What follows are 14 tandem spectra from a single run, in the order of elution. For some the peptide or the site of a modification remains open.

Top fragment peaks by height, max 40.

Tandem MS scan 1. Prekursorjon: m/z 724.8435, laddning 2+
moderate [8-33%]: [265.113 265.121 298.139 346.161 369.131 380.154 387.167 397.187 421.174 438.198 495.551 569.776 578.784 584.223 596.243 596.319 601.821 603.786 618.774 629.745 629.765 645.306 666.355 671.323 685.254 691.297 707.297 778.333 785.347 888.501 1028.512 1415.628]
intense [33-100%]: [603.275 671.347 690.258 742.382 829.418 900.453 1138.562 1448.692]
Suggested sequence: YEQQASAPQAQ[Deamidated]AR
P(correct): 0.50
Also possible: YEQQASAPQ[Deamidated]AQAR (prob. 0.45)
The site of the modification is ambiguous.
Peak identities, assuming the first: a2+ = 265.121, b3+ = 421.174, y11-H2O++ = 569.776, y11++ = 578.784, y6+ = 671.347, b6+ = 707.297, y7+ = 742.382, b7+ = 778.333, y8+ = 829.418, y9+ = 900.453, y10+ = 1028.512, y11-H2O+ = 1138.562

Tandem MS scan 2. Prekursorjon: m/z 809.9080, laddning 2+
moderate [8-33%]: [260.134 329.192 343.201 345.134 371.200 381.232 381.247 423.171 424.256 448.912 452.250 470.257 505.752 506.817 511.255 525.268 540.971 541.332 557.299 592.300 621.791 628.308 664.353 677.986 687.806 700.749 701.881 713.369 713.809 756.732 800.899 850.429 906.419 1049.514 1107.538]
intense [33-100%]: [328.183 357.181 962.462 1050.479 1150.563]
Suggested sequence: VIDAAVSGGGQ[Deamidated]ATSTQR
P(correct): 0.60
Also possible: something else (prob. 0.40)
Peak identities: b3+ = 328.183, b5-H2O+ = 452.250, b5+ = 470.257, y5+ = 592.300, precursor-H2O++ = 800.899, y9+ = 906.419, y11+ = 1050.479

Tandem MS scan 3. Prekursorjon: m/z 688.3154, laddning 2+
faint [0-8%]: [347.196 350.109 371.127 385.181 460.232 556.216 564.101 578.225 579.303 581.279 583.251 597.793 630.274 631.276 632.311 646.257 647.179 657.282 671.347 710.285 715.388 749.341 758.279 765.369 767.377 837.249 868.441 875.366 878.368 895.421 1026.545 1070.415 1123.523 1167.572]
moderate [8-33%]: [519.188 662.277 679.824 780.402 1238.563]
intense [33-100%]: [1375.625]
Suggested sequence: HN[Deamidated]DLDNVGYTAR
P(correct): 0.90
Also possible: none
Peak identities: b3-H2O+ = 350.109, b5-H2O+ = 578.225, b6+ = 710.285, y7+ = 780.402, y8+ = 895.421, y10+ = 1123.523, y11+ = 1238.563, precursor+ = 1375.625

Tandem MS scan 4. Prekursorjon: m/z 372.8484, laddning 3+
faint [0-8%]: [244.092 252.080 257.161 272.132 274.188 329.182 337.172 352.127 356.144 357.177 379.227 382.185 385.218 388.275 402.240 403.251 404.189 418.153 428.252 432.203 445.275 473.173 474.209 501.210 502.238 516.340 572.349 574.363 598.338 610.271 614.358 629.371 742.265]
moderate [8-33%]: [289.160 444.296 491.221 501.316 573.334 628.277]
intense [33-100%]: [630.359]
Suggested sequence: MLLMHSN[Deamidated]NR
P(correct): 0.98
Also possible: none
Peak identities: y2-NH3+ = 272.132, y2+ = 289.160, b6++ = 357.177, y3+ = 404.189, y4+ = 491.221, y5-H2O+ = 610.271, y5+ = 628.277

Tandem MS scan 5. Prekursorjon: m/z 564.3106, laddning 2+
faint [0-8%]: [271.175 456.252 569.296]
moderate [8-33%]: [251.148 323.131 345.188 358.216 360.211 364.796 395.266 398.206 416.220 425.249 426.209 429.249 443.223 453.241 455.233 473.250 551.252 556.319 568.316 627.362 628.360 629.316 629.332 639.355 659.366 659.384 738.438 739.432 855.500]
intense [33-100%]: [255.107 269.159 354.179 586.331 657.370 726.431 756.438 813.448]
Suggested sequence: GGGTVVAIGAST[Dehydrated]R
P(correct): 0.50
Also possible: GGGTVVAIGAS[Dehydrated]TR (prob. 0.40)
The site of the modification is ambiguous.
Peak identities, assuming the first: b4-H2O+ = 255.107, y3+ = 345.188, b5-H2O+ = 354.179, y4+ = 416.220, b6-H2O+ = 453.241, y5-H2O+ = 455.233, y5+ = 473.250, y6-H2O+ = 568.316, y6-NH3+ = 569.296, y6+ = 586.331, y7-H2O+ = 639.355, y7+ = 657.370, y8-H2O+ = 738.438, y8+ = 756.438, y9+ = 855.500

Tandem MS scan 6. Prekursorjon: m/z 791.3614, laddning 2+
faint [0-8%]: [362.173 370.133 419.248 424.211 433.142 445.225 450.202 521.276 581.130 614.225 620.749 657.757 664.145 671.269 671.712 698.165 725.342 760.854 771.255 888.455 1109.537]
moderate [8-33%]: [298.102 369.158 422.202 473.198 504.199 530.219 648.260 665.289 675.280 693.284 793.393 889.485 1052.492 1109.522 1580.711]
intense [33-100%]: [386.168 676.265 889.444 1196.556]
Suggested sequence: NEAASGYPPYN[Deamidated]IER
P(correct): 0.70
Also possible: something else (prob. 0.30)
Peak identities: b3-NH3+ = 298.102, b4+ = 386.168, y7++ = 445.225, b5+ = 473.198, b6+ = 530.219, a7+ = 665.289, b7-H2O+ = 675.280, b7-NH3+ = 676.265, b7+ = 693.284, y13-H2O++ = 725.342, y7+ = 889.444, y8+ = 1052.492, y9+ = 1109.522, y10+ = 1196.556

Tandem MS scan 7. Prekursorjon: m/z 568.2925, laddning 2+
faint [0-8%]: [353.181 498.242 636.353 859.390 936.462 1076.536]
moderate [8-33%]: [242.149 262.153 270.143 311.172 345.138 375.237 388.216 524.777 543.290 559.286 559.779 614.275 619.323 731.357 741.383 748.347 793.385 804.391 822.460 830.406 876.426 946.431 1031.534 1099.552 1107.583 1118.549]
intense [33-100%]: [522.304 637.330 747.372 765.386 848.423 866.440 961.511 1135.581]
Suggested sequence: not identified

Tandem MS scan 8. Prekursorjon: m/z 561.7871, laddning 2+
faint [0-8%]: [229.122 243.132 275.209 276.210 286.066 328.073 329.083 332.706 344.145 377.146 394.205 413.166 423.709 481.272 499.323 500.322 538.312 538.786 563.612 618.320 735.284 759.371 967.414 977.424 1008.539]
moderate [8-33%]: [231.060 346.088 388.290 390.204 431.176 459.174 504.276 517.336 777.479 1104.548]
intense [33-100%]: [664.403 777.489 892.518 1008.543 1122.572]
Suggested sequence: DN[Deamidated]DLFELKK
P(correct): 0.99
Also possible: none
Peak identities: b2+ = 231.060, internal-EL = 243.132, y2+ = 275.209, y5++ = 332.706, internal-N[Deamidated]DL = 344.145, b3+ = 346.088, y3+ = 388.290, internal-LFE = 390.204, a4+ = 431.176, b4+ = 459.174, y4-H2O+ = 499.323, y8++ = 504.276, y4+ = 517.336, y5+ = 664.403, b6+ = 735.284, y6+ = 777.489, y7+ = 892.518, precursor+ = 1122.572

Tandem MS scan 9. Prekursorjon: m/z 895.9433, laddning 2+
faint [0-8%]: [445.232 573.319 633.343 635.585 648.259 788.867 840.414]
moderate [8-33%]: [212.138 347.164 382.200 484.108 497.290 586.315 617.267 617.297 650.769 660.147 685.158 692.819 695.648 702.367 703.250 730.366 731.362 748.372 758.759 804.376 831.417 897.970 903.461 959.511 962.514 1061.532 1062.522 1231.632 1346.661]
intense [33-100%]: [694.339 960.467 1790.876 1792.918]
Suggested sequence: ITTEDGITGVGDATLN[Deamidated]GR
P(correct): 0.85
Also possible: something else (prob. 0.15)
Peak identities: y3+ = 347.164, b4+ = 445.232, b6+ = 617.267, a7+ = 702.367, b7+ = 730.366, y16++ = 788.867, y8+ = 804.376, b8+ = 831.417, y9+ = 903.461, y10+ = 960.467, y11+ = 1061.532, y13+ = 1231.632, y14+ = 1346.661, precursor+ = 1790.876

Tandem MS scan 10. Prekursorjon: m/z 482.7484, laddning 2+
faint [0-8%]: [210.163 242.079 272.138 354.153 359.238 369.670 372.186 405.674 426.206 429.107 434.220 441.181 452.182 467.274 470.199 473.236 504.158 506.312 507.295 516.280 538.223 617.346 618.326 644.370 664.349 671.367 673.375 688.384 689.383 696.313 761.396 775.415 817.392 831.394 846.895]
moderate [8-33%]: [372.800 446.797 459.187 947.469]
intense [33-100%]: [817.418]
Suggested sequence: FEAE[Dehydrated]FLAR
P(correct): 0.75
Also possible: FE[Dehydrated]AEFLAR (prob. 0.15); something else (prob. 0.10)
The site of the modification is ambiguous.
Peak identities, assuming the first: y3+ = 359.238, b4-H2O+ = 441.181, b4+ = 459.187, y4+ = 506.312, y5+ = 617.346, y6+ = 688.384, y7+ = 817.418

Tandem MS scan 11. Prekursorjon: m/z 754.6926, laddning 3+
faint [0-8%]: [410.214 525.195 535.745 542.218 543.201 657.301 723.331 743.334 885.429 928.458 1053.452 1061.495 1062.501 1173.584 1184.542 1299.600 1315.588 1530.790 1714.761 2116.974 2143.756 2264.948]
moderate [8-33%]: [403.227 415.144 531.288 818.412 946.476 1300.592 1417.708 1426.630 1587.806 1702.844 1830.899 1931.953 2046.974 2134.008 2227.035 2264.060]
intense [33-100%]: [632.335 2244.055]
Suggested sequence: QSDTQDGIKDLDQWTQEVR
P(correct): 0.99
Also possible: none
Peak identities: y3+ = 403.227, b4-NH3+ = 415.144, y4+ = 531.288, b10-H2O++ = 535.745, b5-H2O+ = 542.218, b5-NH3+ = 543.201, y5+ = 632.335, y6+ = 818.412, y7-H2O+ = 928.458, y7+ = 946.476, y8+ = 1061.495, y8+ 13C = 1062.501, b11-NH3+ = 1184.542, y11+ = 1417.708, b13-H2O+ = 1426.630, y12+ = 1530.790, y13+ = 1587.806, y14+ = 1702.844, b15-NH3+ = 1714.761, y15+ = 1830.899, y16+ = 1931.953, y17+ = 2046.974, y18-NH3+ = 2116.974, y18+ = 2134.008

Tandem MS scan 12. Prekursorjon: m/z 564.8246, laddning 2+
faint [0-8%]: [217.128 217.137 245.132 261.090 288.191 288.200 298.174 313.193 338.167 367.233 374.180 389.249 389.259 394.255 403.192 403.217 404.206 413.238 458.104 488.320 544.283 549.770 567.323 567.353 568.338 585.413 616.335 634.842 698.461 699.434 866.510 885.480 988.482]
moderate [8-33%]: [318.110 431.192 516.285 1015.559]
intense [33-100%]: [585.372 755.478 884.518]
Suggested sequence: IMEGLPVTIR
P(correct): 0.99
Also possible: none
Peak identities: a2+ = 217.137, b2+ = 245.132, internal-ME = 261.090, y2+ = 288.200, internal-PVT = 298.174, internal-MEG = 318.110, internal-GLPV = 367.233, b3+ = 374.180, y3+ = 389.249, b4+ = 431.192, y4+ = 488.320, a5+ = 516.285, b5+ = 544.283, y5-H2O+ = 567.353, y5-NH3+ = 568.338, y5+ = 585.372, y6+ = 698.461, y7+ = 755.478, y8-H2O+ = 866.510, y8+ = 884.518, y9+ = 1015.559

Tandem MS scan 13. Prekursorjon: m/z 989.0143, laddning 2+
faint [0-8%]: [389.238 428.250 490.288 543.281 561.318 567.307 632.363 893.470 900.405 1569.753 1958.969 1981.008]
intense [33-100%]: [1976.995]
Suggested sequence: AKLDN[Deamidated]NQDLANFAATLEK
P(correct): 0.55
Also possible: AKLDNNQDLANFAATLEK picked at isotope +1 (prob. 0.30); something else (prob. 0.15)
A deamidated peptide is hard to tell from a heavier isotope of the unmodified one.
Peak identities, assuming the first: y3+ = 389.238, b4+ = 428.250, y4+ = 490.288, b5+ = 543.281, y5+ = 561.318, y6+ = 632.363, y8+ = 893.470, b8+ = 900.405, precursor+ = 1976.995

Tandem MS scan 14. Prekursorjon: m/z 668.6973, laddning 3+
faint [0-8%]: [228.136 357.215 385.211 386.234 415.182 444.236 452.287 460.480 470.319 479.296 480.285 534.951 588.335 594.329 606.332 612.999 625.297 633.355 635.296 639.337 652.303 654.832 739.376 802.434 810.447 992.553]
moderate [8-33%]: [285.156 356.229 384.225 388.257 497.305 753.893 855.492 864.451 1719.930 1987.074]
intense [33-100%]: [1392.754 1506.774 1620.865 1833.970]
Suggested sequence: GLNVLNGELTHPAVAEALGK picked at isotope +1
P(correct): 0.65
Also possible: GLNVLN[Deamidated]GELTHPAVAEALGK (prob. 0.25)
Peak identities, assuming the first: internal-LN = 228.136, b3+ = 285.156, a4+ = 356.229, b4+ = 384.225, internal-AEAL = 385.211, y4+ = 388.257, b5-H2O+ = 479.296, b5-NH3+ = 480.285, b5+ = 497.305, y6+ = 588.335, b6-NH3+ = 594.329, y15++ = 753.893, y16++ = 810.447, y9+ = 855.492, y10+ = 992.553, y14+ = 1392.754, y15+ = 1506.774

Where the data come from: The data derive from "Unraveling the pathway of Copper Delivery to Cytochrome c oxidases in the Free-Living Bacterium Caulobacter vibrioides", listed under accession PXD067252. The sample was taken from Caulobacter vibrioides NA1000. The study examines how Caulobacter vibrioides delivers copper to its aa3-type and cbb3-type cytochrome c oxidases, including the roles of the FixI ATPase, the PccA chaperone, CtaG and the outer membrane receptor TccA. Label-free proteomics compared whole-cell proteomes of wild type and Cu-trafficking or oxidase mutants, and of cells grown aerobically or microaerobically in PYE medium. Sample conditions: strain: NA1000; material: whole cells. Proteolysis: trypsin. Instrument | timsTOF Pro.